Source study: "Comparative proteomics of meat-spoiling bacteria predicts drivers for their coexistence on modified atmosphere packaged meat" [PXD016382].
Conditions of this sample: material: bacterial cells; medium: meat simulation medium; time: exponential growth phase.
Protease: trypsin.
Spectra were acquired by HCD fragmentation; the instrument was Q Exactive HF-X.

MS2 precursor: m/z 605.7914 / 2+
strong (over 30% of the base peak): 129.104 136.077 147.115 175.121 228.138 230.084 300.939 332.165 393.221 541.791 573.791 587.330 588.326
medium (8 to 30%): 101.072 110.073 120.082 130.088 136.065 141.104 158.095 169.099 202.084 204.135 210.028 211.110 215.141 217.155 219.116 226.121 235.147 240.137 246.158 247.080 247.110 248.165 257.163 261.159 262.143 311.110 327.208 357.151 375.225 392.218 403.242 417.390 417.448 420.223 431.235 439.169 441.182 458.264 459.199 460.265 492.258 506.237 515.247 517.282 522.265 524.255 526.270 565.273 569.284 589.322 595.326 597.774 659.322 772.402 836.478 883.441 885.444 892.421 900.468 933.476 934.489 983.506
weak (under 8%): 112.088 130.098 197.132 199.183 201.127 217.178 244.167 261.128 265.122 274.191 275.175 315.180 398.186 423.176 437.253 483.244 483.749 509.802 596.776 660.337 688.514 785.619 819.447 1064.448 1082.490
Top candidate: YM[Oxidation]QLHM[Oxidation]IDK
Probability correct: 99%
Lower-ranked matches: none found
Calculated mass: 1209.5522 Da
Cleavages seen: 8 of 8
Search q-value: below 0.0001
Species: Leuconostoc gelidum
Residues whose order the peaks leave open: none
Ions assigned: 101.072 Imm-Q, 110.073 Imm-H, 129.104 y1-H2O, 130.088 y1-NH3, 136.077 Imm-Y, 147.115 y1, 247.110 b2-CH4SO, 262.143 y2, 311.110 b2, 375.225 y3, 398.186 int LHM[Oxidation], 439.169 b3, 458.264 y4-CH4SO, 492.258 y8-CH4SO^2, 515.247 y8-H2O^2, 522.265 y4, 524.255 y8^2, 573.791 precursor-CH4SO^2, 595.326 y5-CH4SO, 596.776 precursor-H2O^2, 659.322 y5, 772.402 y6, 883.441 y7-NH3, 900.468 y7, 983.506 y8-CH4SO, 1064.448 b8